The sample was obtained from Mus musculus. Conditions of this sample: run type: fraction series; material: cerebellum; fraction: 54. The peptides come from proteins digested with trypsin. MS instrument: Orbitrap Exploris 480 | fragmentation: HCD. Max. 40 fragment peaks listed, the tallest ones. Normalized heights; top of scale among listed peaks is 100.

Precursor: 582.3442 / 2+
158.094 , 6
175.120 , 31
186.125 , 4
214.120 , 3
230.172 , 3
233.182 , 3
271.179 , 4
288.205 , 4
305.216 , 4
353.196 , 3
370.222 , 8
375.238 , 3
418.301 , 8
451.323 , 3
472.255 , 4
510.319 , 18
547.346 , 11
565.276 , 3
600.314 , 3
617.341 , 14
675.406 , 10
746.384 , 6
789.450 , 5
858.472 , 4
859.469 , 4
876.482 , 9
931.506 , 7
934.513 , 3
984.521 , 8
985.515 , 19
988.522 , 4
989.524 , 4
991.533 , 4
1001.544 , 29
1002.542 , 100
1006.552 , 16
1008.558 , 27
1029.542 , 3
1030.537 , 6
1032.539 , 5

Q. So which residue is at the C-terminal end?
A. Arginine, symbol R.

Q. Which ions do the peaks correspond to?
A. 175.120 (y1 +R) | 288.205 (y2 +I) | 375.238 (y3 +S) | 617.341 (y5 +QN) | 746.384 (y6 +E) | 418.301 (b1 +[TMTpro]-L) | 547.346 (b2 +E) | 675.406 (b3 +Q) | 789.450 (b4 +N) | 876.482 (b5 +S) | 158.094 (y1-NH3) | 271.179 (y2-NH3) | 472.255 (y4-NH3) | 600.314 (y5-NH3) | 858.472 (b5-H2O) | 305.216 (whole tag) | 859.469 (b5-H2O isotope)

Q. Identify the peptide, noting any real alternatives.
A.
* [TMTpro]-LEQNSIR [99%]

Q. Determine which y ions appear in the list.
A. y1, y2, y3, y5 and y6.

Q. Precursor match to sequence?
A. Using the theoretical m/z of 582.3388, one obtains an error of +9.2 ppm.

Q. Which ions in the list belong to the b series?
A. b1, b2, b3, b4 and b5.